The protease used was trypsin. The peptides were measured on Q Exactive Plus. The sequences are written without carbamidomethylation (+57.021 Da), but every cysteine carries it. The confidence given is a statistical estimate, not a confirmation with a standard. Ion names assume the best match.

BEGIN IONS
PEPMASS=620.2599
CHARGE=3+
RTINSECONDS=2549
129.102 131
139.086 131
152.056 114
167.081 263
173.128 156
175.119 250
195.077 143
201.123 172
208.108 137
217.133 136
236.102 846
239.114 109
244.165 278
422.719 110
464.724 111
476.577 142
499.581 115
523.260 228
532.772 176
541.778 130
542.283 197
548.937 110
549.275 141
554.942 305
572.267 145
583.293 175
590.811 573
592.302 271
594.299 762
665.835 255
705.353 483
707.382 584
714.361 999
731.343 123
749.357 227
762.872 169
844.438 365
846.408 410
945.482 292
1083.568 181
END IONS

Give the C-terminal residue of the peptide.
That is arginine (R).

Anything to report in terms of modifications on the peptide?
Yes, the following: phosphorylation on S1 and phosphorylation on S3.

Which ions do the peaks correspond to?
714.36: y12++
594.30: y5
707.38: y6
705.35: y12-H2O++
844.44: y7
945.48: y8
592.30: y10++
167.08: b2-H3PO4
665.84: y11++
175.12: y1
523.26: y4
532.77: y9-H2O++
583.29: y10-H2O++
476.58: y12+++
541.78: y9++
239.11: int TH

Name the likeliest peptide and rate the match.
S[Phospho]PS[Phospho]PFTHTHLAQGYR
Est. probability: 0.99
Not ruled out: none